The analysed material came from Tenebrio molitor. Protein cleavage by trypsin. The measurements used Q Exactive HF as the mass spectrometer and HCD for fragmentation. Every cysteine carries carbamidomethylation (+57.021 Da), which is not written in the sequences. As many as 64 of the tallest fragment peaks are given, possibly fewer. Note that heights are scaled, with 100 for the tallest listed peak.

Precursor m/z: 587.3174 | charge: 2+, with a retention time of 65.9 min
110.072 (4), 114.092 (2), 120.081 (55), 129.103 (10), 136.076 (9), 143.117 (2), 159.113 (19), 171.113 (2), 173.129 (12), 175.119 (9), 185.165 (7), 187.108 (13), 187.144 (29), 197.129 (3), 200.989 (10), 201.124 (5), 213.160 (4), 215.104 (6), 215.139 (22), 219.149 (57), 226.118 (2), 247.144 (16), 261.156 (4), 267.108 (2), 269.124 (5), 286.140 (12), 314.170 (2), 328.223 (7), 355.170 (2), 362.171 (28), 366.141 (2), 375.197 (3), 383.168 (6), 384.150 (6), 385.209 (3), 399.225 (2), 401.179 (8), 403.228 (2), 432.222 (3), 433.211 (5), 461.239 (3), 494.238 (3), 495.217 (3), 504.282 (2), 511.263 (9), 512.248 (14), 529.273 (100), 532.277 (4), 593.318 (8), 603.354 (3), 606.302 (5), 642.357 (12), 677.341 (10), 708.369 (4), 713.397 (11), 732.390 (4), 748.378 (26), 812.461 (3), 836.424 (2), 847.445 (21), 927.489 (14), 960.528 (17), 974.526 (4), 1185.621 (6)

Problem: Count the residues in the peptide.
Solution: Length: 11 residues.

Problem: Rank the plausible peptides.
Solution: FVDVAIPGNNK - firm, 99%

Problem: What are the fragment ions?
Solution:
  261.156 y2
  375.197 y3
  432.222 y4
  529.273 y5
  642.357 y6
  713.397 y7
  812.461 y8
  927.489 y9
  247.144 b2
  362.171 b3
  461.239 b4
  532.277 b5
  129.103 y1-H2O
  512.248 y5-NH3
  219.149 a2
  504.282 a5
  143.117 int VA-CO
  171.113 int VA
  215.104 int VD
  269.124 int PGN
  286.140 int DVA
  314.170 int VDV
  383.168 int PGNN
  385.209 int VDVA
  399.225 int DVAI
  120.081 imm(F)
Looks chimeric with: SVITVEGNTLHEVQKDPNGGKETVIDR, charge 5, m/z 587.91; its peaks: y1 175.119, b2 187.108, y3 403.228, y6 732.390, y9 974.526, y11 1185.621